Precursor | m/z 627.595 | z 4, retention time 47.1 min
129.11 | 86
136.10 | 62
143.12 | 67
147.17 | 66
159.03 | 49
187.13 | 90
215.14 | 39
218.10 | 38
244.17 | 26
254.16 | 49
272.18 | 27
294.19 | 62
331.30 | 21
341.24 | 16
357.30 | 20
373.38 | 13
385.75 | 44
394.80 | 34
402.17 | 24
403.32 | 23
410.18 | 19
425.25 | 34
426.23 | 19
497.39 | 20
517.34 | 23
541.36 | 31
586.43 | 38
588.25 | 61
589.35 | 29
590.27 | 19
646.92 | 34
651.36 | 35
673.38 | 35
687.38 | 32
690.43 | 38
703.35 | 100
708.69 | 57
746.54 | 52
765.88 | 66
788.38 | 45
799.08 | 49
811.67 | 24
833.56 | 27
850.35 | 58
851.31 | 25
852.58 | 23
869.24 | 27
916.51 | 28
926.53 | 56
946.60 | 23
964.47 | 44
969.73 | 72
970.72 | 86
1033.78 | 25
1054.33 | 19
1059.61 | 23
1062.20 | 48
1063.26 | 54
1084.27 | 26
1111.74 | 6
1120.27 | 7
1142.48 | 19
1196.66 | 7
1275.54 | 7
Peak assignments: 147.17 = y1 +K, 218.10 = y2 +A, 331.30 = y3 +L, 402.17 = y4 +A, 373.38 = y7++ +LET, 1059.61 = y10 +NSI, 1196.66 = y11 +H, 833.56 = y15++, 869.24 = y16++ +A, 969.73 = y18++ +SN, 646.92 = y18+++, 1033.78 = y19++ +Q, 1062.20 = y20++ +G, 708.69 = y20+++, 799.08 = y23+++ +TGL, 215.14 = b2 +LT, 272.18 = b3 +G, 129.11 = y1-H2O, 254.16 = b3-H2O, 187.13 = a2, 244.17 = a3, 357.30 = a4
Assignment: LTGLGQSNAALREHNSILETALAK
Assignment confidence: 0.99
Chemical formula: C107H183N33O36
Backbone bonds with an ion: 15 of 23
Organism: Mus musculus
Order taken from the database: S7-N8, A10-E13, N15-I17, L18-T20

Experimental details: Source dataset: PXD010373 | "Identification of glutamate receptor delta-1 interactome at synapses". Sampled organism(s): Mus musculus. Conditions of this sample: strain: Swiss; material: brain synaptic membrane fraction; time: postnatal day 15; extract: immunoprecipitation, on-bead tryptic digest. Protein cleavage by trypsin. Note that the data were acquired on Orbitrap Fusion Lumos with HCD fragmentation. Fragment masses are of low resolution, good to about 0.5 m/z.